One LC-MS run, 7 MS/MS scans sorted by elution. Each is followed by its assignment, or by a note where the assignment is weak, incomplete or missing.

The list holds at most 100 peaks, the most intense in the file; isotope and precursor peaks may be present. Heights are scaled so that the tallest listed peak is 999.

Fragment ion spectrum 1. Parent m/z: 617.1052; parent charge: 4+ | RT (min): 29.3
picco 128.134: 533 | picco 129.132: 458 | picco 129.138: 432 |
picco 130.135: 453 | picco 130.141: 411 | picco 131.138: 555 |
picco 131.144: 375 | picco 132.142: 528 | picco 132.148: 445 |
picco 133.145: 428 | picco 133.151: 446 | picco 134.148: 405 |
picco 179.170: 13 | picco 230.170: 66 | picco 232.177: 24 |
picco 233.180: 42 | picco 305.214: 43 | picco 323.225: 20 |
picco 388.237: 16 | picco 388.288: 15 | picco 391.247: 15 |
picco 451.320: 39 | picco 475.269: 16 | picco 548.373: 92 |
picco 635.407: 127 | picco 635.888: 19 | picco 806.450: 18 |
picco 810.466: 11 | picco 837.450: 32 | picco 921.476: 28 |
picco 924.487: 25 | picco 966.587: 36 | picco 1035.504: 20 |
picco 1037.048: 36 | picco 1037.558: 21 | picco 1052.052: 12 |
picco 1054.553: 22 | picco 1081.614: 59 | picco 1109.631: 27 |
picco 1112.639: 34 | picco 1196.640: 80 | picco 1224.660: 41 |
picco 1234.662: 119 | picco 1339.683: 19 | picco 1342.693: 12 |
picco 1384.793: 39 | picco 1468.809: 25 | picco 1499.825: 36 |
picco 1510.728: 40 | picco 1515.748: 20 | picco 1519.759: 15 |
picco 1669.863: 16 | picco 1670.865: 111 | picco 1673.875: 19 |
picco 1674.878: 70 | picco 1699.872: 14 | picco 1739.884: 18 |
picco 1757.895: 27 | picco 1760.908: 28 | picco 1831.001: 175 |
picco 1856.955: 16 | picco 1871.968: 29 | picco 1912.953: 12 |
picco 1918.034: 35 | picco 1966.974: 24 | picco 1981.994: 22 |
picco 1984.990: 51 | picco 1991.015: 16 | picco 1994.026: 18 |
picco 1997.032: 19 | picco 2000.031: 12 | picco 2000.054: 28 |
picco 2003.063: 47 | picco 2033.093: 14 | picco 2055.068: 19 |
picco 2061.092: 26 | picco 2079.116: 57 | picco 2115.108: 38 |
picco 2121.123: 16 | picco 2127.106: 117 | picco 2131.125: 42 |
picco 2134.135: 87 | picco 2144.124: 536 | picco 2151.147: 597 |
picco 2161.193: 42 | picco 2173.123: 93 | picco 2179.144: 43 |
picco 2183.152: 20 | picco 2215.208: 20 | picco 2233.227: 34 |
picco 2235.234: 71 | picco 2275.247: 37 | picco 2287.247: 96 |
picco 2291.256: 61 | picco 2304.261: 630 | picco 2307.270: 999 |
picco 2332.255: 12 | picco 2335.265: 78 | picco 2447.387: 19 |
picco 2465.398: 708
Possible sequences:
- [TMTpro]-GGK[TMTpro]DN[Deamidated]DK[TMTpro]SDSPK[TMTpro] (prob. 85%)
- anything else (prob. 15%)
Mods: a TMTpro tag on the N-terminus, a TMTpro tag on K3, deamidation on N5, a TMTpro tag on K7 and a TMTpro tag on K12; Intensity explained: 57%; Bonds covered: 6 of 11; From protein: Serine beta-lactamase-like protein LACTB, mitochondrial (Lactb, D3ZFJ6); Organism: Rattus norvegicus
Interpreted peaks: 128.134 is tag reporter, 129.132 is tag reporter, 129.138 is tag reporter, 130.135 is tag reporter, 130.141 is tag reporter, 131.138 is tag reporter, 131.144 is tag reporter, 132.142 is tag reporter, 132.148 is tag reporter, 133.145 is tag reporter, 133.151 is tag reporter, 134.148 is tag reporter, 305.214 is tag ion, 451.320 is y1, 548.373 is y2, 635.407 is y3, 966.587 is b4, 1081.614 is b5, 1196.640 is b6, 1384.793 is y7, 1499.825 is y8, 1831.001 is b9, 1918.034 is b10, 2465.398 is precursor

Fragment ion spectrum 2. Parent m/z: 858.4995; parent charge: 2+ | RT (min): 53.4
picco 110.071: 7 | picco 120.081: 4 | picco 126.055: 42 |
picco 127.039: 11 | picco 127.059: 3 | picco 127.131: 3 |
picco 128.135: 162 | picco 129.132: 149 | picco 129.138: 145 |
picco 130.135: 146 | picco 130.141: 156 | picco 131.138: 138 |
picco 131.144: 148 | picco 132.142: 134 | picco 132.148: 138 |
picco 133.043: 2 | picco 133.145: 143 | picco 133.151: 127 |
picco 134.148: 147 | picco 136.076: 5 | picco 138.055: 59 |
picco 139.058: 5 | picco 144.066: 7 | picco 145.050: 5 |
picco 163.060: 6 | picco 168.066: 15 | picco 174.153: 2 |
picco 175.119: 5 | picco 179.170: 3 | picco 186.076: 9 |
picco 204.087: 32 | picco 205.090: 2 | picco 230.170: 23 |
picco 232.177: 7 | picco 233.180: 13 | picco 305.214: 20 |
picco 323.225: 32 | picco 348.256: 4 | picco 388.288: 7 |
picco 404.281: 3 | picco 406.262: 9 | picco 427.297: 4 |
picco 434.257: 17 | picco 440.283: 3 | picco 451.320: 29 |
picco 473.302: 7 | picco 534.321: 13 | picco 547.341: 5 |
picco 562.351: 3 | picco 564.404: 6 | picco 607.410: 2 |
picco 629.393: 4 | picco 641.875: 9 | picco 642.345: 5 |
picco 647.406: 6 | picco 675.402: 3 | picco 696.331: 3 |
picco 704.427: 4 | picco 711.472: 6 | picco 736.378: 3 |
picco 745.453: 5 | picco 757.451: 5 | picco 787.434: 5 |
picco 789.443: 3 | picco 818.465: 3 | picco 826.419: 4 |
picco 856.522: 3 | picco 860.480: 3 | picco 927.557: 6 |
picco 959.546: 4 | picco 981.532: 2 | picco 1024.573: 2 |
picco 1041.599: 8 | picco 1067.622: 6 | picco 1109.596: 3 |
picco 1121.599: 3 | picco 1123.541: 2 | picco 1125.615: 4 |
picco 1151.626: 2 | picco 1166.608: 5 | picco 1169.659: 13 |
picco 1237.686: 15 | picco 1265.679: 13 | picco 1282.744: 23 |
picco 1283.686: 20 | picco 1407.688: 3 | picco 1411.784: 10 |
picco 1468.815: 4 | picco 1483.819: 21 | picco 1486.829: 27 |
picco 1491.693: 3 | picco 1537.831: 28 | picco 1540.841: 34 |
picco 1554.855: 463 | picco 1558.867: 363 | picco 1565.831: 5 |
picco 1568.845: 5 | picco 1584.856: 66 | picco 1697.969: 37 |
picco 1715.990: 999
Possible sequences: unidentified

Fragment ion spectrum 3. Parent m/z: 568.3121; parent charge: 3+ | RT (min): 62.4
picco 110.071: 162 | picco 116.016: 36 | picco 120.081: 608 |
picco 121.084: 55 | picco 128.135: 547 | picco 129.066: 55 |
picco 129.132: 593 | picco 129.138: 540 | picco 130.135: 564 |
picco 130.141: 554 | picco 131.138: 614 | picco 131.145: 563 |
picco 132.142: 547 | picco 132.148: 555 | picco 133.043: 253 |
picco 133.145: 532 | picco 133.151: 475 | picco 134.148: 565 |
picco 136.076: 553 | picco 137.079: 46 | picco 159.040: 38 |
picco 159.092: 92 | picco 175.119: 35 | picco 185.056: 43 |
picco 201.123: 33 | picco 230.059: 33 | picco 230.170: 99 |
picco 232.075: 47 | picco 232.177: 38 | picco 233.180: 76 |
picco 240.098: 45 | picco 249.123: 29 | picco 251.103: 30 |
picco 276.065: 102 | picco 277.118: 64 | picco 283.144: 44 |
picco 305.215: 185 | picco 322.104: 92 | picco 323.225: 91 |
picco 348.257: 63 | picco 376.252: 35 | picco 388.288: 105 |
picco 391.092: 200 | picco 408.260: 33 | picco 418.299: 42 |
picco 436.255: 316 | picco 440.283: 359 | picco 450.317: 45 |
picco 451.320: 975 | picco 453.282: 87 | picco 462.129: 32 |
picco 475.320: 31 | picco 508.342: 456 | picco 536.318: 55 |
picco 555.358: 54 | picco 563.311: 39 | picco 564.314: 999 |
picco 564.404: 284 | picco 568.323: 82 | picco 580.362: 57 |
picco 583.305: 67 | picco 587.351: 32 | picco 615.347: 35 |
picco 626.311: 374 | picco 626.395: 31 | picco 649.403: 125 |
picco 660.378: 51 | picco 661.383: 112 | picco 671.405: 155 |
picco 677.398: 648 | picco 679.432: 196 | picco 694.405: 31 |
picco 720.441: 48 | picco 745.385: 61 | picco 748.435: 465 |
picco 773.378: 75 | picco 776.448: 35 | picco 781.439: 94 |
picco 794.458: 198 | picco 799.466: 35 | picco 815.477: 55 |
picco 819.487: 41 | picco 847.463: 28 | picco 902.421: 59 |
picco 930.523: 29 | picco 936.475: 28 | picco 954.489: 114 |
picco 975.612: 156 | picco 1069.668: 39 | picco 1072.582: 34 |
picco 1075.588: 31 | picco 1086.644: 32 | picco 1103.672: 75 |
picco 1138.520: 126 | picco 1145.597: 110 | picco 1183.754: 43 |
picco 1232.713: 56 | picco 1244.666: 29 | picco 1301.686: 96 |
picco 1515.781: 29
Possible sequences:
- [TMTpro]-MQLAC[Carbamidomethyl]DDLK[TMTpro] with an M+1 precursor (prob. 99%)
Mods: a TMTpro tag on the N-terminus, carbamidomethylation on C5 and a TMTpro tag on K9; Intensity explained: 67%; Bonds covered: 8 of 8; From protein: Tetratricopeptide repeat protein 39C (Ttc39c, Q0VGK2); Organism: Rattus norvegicus
Interpreted peaks: 128.135 is tag reporter, 129.132 is tag reporter, 129.138 is tag reporter, 130.135 is tag reporter, 130.141 is tag reporter, 131.138 is tag reporter, 131.145 is tag reporter, 132.142 is tag reporter, 132.148 is tag reporter, 133.043 is C(cam) immonium, 133.145 is tag reporter, 133.151 is tag reporter, 134.148 is tag reporter, 232.075 is int. AC[Carbamidomethyl], 276.065 is int. C[Carbamidomethyl]D, 305.215 is tag ion, 391.092 is int. C[Carbamidomethyl]DD, 408.260 is a1, 436.255 is b1, 451.320 is y1, 462.129 is int. AC[Carbamidomethyl]DD, 536.318 is a2, 564.314 is b2, 564.404 is y2, 649.403 is a3, 677.398 is b3, 679.432 is y3, 720.441 is a4, 748.435 is b4, 776.448 is y4-H2O, 794.458 is y4, 936.475 is y5-H2O, 954.489 is y5, 1138.520 is b7

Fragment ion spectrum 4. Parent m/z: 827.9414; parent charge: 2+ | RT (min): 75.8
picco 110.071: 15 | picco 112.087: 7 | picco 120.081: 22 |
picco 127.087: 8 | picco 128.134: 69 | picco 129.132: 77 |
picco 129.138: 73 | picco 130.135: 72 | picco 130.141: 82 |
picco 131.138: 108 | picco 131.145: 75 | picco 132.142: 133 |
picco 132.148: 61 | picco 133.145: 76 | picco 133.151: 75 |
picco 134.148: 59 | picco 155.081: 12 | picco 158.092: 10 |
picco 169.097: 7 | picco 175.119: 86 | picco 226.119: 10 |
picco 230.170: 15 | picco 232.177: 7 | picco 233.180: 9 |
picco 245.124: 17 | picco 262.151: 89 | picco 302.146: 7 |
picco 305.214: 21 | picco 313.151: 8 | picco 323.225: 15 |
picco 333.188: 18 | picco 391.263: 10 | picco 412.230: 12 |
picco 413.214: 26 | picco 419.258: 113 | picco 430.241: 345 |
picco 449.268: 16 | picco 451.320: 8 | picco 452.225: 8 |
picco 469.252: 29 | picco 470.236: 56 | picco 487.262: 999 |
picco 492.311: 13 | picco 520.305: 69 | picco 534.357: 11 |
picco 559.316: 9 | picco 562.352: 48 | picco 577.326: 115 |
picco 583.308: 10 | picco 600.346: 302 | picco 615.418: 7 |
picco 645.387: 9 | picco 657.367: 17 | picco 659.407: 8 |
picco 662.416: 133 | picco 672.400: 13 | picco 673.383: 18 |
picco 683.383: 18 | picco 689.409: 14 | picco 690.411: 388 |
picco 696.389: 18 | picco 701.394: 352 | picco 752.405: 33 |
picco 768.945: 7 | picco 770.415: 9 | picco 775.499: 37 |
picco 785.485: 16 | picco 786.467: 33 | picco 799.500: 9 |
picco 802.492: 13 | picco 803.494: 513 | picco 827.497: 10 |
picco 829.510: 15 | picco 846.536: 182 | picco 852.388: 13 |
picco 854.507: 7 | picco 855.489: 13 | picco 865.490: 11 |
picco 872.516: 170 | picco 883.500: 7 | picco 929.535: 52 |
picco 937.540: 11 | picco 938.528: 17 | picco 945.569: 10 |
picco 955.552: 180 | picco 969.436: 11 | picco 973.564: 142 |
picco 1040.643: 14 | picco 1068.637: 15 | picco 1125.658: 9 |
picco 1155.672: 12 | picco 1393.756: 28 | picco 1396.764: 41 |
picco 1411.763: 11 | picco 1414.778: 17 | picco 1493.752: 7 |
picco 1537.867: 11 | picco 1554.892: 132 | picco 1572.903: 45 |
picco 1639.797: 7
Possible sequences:
- [TMTpro]-NTGIIC[Trioxidation]TIGPASR (prob. 90%)
Mods: a TMTpro tag on the N-terminus and trioxidation on C6; Intensity explained: 76%; Bonds covered: 12 of 12
Interpreted peaks: 112.087 is R-NH3 immonium, 127.087 is int. GP-CO, 128.134 is tag reporter, 129.132 is tag reporter, 129.138 is tag reporter, 130.135 is tag reporter, 130.141 is tag reporter, 131.138 is tag reporter, 131.145 is tag reporter, 132.142 is tag reporter, 132.148 is tag reporter, 133.145 is tag reporter, 133.151 is tag reporter, 134.148 is tag reporter, 155.081 is int. GP, 158.092 is y1-NH3, 169.097 is int. PA, 175.119 is y1, 226.119 is int. GPA, 245.124 is y2-NH3, 262.151 is y2, 305.214 is tag ion, 313.151 is int. GPAS, 333.188 is y3, 391.263 is a1, 412.230 is y4-H2O, 413.214 is y4-NH3, 419.258 is b1, 430.241 is y4, 469.252 is y5-H2O, 470.236 is y5-NH3, 487.262 is y5, 492.311 is a2, 520.305 is b2, 559.316 is b3-H2O, 577.326 is b3, 600.346 is y6, 662.416 is a4, 672.400 is b4-H2O, 673.383 is b4-NH3, 683.383 is y7-H2O, 690.411 is b4, 701.394 is y7, 775.499 is a5, 785.485 is b5-H2O, 786.467 is b5-NH3, 803.494 is b5, 852.388 is y8

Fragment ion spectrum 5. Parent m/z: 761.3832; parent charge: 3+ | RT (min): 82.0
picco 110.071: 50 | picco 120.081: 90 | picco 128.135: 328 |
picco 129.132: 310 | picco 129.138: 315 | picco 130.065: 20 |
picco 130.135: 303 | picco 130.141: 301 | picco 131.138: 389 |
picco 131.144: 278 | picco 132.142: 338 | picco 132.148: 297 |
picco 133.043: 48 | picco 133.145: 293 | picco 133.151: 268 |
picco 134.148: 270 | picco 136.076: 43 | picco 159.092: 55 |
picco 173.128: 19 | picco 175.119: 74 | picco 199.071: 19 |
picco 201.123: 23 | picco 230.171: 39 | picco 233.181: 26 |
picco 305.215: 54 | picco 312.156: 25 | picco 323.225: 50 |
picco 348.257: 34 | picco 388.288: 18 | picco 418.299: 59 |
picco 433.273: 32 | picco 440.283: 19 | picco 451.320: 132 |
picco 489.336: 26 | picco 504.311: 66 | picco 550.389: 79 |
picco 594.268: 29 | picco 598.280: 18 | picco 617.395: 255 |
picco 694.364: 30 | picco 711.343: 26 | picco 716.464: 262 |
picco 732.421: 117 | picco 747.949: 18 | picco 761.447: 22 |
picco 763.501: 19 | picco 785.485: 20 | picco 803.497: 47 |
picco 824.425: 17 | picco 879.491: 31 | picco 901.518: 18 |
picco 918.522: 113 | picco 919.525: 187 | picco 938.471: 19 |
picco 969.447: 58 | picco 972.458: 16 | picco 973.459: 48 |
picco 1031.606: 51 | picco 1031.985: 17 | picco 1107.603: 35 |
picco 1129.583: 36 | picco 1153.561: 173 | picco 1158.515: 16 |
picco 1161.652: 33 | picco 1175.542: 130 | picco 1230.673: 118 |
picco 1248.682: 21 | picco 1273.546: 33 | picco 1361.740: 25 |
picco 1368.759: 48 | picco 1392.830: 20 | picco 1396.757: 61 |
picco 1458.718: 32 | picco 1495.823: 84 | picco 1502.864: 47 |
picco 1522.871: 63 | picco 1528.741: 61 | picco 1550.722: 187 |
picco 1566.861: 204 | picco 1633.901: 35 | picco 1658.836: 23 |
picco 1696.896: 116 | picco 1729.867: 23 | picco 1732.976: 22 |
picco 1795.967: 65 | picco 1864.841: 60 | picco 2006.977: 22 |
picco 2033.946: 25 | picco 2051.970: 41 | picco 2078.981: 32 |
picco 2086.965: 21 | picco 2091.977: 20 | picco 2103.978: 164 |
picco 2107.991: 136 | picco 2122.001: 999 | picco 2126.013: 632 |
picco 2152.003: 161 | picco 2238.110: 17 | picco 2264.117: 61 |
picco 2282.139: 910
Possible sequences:
- [TMTpro]-LAQDFLDSQNLSAYNTR + a sodium ion in place of a proton (+21.982 Da) (site open) (prob. 90%)
Interpreted peaks: 120.081 is F immonium, 128.135 is tag reporter, 129.132 is tag reporter, 129.138 is tag reporter, 130.135 is tag reporter, 130.141 is tag reporter, 131.138 is tag reporter, 131.144 is tag reporter, 132.142 is tag reporter, 132.148 is tag reporter, 133.145 is tag reporter, 133.151 is tag reporter, 134.148 is tag reporter, 136.076 is Y immonium, 175.119 is y1, 305.215 is tag ion, 418.299 is b1, 489.336 is b2, 617.395 is b3, 711.343 is y6, 732.421 is b4, 824.425 is y7, 879.491 is b5, 938.471 is y8, 1129.583 is b7, 1153.561 is y10, 1273.546 is y11-NH3, 1458.718 is b10, 1550.722 is y13, 1658.836 is b12, 1729.867 is b13, 1864.841 is y16, 2006.977 is b15, 2282.139 is precursor

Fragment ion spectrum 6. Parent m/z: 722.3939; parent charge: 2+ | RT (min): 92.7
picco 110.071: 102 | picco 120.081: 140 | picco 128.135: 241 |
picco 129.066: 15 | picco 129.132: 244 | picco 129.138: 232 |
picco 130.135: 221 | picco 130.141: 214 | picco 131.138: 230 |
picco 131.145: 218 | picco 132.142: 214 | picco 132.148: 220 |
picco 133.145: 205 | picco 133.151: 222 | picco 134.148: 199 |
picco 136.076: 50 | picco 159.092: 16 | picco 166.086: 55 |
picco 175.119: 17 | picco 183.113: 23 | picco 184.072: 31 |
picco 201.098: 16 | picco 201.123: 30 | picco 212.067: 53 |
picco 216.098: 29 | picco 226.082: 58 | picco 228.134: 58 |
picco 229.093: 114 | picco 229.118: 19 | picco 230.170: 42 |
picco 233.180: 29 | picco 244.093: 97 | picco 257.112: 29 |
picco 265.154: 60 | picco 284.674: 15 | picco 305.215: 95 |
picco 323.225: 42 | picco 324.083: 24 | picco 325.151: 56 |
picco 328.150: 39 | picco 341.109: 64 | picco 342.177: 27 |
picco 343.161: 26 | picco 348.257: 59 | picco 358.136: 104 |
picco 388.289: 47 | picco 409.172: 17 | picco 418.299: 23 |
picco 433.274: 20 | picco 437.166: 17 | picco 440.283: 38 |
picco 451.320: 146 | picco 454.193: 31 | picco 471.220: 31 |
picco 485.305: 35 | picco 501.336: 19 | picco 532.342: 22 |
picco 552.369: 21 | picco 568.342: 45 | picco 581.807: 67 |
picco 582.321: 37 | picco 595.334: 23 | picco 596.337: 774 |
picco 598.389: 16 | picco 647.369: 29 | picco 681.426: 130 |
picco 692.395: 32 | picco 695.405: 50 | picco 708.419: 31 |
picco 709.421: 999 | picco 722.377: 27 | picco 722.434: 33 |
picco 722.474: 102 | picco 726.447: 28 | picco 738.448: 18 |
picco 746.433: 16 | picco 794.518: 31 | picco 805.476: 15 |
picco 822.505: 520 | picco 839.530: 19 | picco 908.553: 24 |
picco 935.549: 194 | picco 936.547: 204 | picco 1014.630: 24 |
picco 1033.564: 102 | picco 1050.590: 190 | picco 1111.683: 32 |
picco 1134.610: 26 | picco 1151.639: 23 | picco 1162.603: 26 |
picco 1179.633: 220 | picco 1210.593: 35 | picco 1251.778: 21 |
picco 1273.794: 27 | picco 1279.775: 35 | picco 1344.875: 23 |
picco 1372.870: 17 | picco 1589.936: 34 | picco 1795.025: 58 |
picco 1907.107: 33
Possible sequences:
- [TMTpro]-YQILNNEVF (prob. 98%)
Mods: a TMTpro tag on the N-terminus; Intensity explained: 77%; Bonds covered: 7 of 8; From protein: Cytoplasmic FMR1-interacting protein (Cyfip2, A0A0G2JT63); Organism: Rattus norvegicus
Interpreted peaks: 120.081 is F immonium, 128.135 is tag reporter, 129.132 is tag reporter, 129.138 is tag reporter, 130.135 is tag reporter, 130.141 is tag reporter, 131.138 is tag reporter, 131.145 is tag reporter, 132.142 is tag reporter, 132.148 is tag reporter, 133.145 is tag reporter, 133.151 is tag reporter, 134.148 is tag reporter, 136.076 is Y immonium, 166.086 is y1, 201.098 is int. NN-CO, 201.123 is int. EV-CO, 216.098 is int. NE-CO, 226.082 is int. NE-H2O, 228.134 is int. LN, 229.093 is int. NN, 229.118 is int. EV, 244.093 is int. NE, 265.154 is y2, 305.215 is tag ion, 325.151 is int. NEV-H2O, 342.177 is int. LNN, 343.161 is int. NEV, 358.136 is int. NNE, 440.283 is a1, 471.220 is int. LNNE, 568.342 is a2, 596.337 is b2, 681.426 is a3, 692.395 is b3-NH3, 709.421 is b3, 805.476 is b4-NH3, 822.505 is b4, 908.553 is a5, 936.547 is b5, 1033.564 is b6-NH3, 1050.590 is b6, 1151.639 is a7, 1162.603 is b7-NH3, 1179.633 is b7

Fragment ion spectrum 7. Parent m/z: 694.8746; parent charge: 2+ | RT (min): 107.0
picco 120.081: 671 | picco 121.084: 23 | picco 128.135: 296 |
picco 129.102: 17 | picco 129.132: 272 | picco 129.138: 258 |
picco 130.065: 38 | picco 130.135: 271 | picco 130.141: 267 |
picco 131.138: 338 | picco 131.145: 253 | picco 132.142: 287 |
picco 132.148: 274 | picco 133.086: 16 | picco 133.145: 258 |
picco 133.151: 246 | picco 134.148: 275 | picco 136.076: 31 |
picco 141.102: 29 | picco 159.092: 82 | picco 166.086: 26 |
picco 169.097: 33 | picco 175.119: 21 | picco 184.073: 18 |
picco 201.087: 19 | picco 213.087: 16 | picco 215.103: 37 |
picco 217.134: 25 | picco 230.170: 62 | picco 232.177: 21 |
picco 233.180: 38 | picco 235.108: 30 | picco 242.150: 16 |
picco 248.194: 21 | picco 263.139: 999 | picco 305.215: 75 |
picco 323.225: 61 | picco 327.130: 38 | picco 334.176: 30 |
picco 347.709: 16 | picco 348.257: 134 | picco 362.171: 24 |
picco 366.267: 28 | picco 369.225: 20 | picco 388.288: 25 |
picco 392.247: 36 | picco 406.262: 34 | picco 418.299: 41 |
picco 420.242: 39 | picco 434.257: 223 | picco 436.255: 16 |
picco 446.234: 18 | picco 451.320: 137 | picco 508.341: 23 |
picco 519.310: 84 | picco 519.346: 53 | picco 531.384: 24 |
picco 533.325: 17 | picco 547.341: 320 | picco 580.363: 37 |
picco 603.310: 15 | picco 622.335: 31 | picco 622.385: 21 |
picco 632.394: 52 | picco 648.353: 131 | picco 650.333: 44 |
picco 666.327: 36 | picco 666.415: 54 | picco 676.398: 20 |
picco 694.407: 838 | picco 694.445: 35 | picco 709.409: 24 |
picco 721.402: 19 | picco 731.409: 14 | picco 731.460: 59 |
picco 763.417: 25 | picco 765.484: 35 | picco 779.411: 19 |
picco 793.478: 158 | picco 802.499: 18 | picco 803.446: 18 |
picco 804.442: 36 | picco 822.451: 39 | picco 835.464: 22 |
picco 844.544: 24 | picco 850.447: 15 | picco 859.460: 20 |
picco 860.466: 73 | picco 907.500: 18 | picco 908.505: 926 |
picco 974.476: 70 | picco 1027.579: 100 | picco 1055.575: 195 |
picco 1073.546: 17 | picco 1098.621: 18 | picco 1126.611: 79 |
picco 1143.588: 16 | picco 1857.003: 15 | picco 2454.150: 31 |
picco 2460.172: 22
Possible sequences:
- [TMTpro]-EIFVDFAPF (prob. 99%)
Mods: a TMTpro tag on the N-terminus; Intensity explained: 71%; Bonds covered: 7 of 8
Interpreted peaks: 120.081 is F immonium, 121.084 is F immonium isotope, 128.135 is tag reporter, 129.132 is tag reporter, 129.138 is tag reporter, 130.135 is tag reporter, 130.141 is tag reporter, 131.138 is tag reporter, 131.145 is tag reporter, 132.142 is tag reporter, 132.148 is tag reporter, 133.145 is tag reporter, 133.151 is tag reporter, 134.148 is tag reporter, 141.102 is int. AP-CO, 166.086 is y1, 169.097 is int. AP, 215.103 is int. VD, 263.139 is y2, 305.215 is tag ion, 334.176 is y3, 362.171 is int. FVD, 406.262 is a1, 434.257 is b1, 519.346 is a2, 547.341 is b2, 666.415 is a3, 676.398 is b3-H2O, 765.484 is a4, 793.478 is b4, 908.505 is b5, 1027.579 is a6, 1055.575 is b6, 1098.621 is a7, 1126.611 is b7

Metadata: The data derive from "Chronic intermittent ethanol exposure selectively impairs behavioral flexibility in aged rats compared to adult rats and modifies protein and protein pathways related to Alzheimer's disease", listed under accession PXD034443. The material is from Rattus norvegicus. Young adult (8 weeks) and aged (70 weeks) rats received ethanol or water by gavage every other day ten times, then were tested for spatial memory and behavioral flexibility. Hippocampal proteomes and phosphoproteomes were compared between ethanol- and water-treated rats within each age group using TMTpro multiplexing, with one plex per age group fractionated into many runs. Sample conditions: material: hippocampus; time: aged (70 weeks old at start); tmt mix: ethanol gavage and water gavage rats; fraction: 3. The enzyme used for digestion was trypsin. MS/MS acquired on Q Exactive HF.